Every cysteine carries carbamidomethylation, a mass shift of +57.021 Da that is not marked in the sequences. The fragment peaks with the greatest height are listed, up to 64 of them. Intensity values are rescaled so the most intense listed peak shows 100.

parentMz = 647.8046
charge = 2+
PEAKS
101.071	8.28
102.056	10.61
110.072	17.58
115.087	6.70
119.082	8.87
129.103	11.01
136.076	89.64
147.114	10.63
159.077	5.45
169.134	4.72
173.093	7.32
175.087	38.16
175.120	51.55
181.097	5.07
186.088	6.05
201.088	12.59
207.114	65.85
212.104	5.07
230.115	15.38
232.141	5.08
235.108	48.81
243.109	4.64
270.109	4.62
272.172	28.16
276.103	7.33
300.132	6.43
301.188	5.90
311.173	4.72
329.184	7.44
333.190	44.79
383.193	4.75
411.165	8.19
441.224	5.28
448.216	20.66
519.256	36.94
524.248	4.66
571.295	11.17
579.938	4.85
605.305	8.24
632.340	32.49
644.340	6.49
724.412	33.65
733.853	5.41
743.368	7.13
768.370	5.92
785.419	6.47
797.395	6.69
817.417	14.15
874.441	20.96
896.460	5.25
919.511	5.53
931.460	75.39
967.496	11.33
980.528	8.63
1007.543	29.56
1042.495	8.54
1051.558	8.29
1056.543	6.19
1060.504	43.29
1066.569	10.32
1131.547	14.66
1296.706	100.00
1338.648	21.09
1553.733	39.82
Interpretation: YAEGGGQLADTGR
Match confidence: 0.99
Modified residues: none
Bond coverage: 11 of 12
Observed mass: 1293.595 Da
Cleavage: one end was not made by the enzyme
Residues the ladder does not order: G6-Q7
Peak identities: {"Imm-Q": 101.071, "Imm-E": 102.056, "Imm-Y": 136.076, "internal-TG": 159.077, "internal-AE-CO": 173.093, "y1": 175.120, "internal-GQ": 186.088, "internal-AE": 201.088, "a2": 207.114, "y2": 232.141, "b2": 235.108, "internal-GGQ": 243.109, "internal-GGGQ": 300.132, "y3": 333.190, "y4": 448.216, "y5": 519.256, "y6": 632.340, "y7-NH3": 743.368, "y8": 817.417, "y9": 874.441, "y10": 931.460, "y11-H2O": 1042.495, "y11": 1060.504, "y12": 1131.547}

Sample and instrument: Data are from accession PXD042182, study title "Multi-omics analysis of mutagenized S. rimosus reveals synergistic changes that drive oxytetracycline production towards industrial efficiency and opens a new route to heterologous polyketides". The sample was obtained from Streptomyces rimosus subsp. rimosus. Sample conditions: material: cells. Proteins were digested with trypsin. Instrument for these spectra: Q Exactive HF. Fragments with a clear isotope pattern were recalculated as singly charged ions.